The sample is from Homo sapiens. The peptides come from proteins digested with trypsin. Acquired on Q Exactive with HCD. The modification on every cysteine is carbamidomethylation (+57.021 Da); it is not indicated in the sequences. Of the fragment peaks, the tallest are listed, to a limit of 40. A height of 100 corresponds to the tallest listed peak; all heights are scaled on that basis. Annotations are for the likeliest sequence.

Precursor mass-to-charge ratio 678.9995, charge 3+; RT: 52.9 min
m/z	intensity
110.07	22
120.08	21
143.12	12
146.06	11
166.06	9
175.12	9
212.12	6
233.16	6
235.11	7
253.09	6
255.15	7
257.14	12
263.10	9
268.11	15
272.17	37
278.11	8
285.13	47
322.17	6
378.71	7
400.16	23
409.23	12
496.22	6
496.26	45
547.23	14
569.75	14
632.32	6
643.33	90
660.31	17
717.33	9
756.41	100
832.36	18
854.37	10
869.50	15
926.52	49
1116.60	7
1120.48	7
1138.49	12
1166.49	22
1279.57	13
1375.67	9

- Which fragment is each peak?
  175.12 y(1)
272.17 y(2)
409.23 y(3)
496.26 y(4)
643.33 y(5)
322.17 y(5)^2+
756.41 y(6)
378.71 y(6)^2+
869.50 y(7)
926.52 y(8)
1116.60 y(9)
1375.67 y(12)
285.13 b(2)
400.16 b(3)
547.23 b(4)
660.31 b(5)
717.33 b(6)
832.36 b(7)
1166.49 b(10)
1279.57 b(11)
255.15 y(2)-17
257.14 a(2)
632.32 a(5)
1138.49 a(10)
235.11 int. FS
253.09 int. HD
263.10 int. DF
278.11 int. SW(kyn)
110.07 imm H
120.08 imm F

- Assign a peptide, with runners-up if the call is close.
  FHDFLGDSW(kyn)GILFSHPR
Assignment confidence: 90%

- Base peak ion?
  You are looking at y(6) at m/z 756.41, which corresponds to the last 6 residues (LFSHPR), charge 1+.

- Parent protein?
  Peroxiredoxin-6 (PRDX6, P30041), residues 25 to 41.

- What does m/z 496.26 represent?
  m/z 496.26 corresponds to y(4), i.e. the last 4 residues (SHPR), charge 1+.

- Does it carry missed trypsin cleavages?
  No, none.